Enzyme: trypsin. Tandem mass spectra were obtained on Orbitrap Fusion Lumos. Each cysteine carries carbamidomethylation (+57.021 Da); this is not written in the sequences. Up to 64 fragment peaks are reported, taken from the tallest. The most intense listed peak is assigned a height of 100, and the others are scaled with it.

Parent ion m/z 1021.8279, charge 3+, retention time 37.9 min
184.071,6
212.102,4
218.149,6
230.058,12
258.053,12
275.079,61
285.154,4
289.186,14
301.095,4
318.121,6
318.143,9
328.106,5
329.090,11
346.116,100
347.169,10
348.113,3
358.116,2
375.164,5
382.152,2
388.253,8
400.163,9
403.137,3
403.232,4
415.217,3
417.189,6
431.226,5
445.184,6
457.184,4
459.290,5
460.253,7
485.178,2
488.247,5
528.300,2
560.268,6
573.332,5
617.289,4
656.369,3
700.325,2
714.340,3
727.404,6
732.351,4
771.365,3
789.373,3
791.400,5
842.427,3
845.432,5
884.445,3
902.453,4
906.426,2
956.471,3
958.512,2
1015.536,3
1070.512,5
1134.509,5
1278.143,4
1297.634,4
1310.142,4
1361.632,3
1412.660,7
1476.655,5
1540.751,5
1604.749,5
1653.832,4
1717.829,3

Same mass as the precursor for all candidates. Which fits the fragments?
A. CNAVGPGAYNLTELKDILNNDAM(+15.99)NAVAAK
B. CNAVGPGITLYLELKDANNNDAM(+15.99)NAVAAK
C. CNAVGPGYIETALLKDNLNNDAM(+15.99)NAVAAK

Candidate C, CNAVGPGYIETALLKDNLNNDAM(+15.99)NAVAAK. Match counts for b and y ions: 12 for A, 12 for B and 16 for C.

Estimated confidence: 0.99
What each peak is: 346.116 (b3) | 275.079 (b2) | 289.186 (y3) | 258.053 (b2-17) | 329.090 (b3-17) | 318.143 (internal-PGY) | 388.253 (y4) | 1412.660 (y14-64) | 445.184 (b4) | 560.268 (internal-PGYIE) | 318.121 (a3) | 218.149 (y2) | 417.189 (a4) | 727.404 (y8-64) | 375.164 (internal-GPGY) | 573.332 (y6) | 1134.509 (y11) | 1540.751 (y15-64) | 1476.655 (y14) | 1070.512 (b20-18(2+)) | 1604.749 (y15) | 791.400 (y8) | 328.106 (b3-18) | 459.290 (y5) | 431.226 (internal-PGYI) | 1278.143 (y25-64(2+)) | 1310.142 (y25(2+)) | 1297.634 (y13-64) | 1653.832 (y16-64) | 285.154 (internal-NAV) | 212.102 (internal-GPG) | 956.471 (b18-18(2+)) | 656.369 (y7-64) | 1361.632 (y13) | 1717.829 (y16) | 415.217 (internal-IETA) | 842.427 (y9-64) | 906.426 (y9) | 485.178 (b5-17)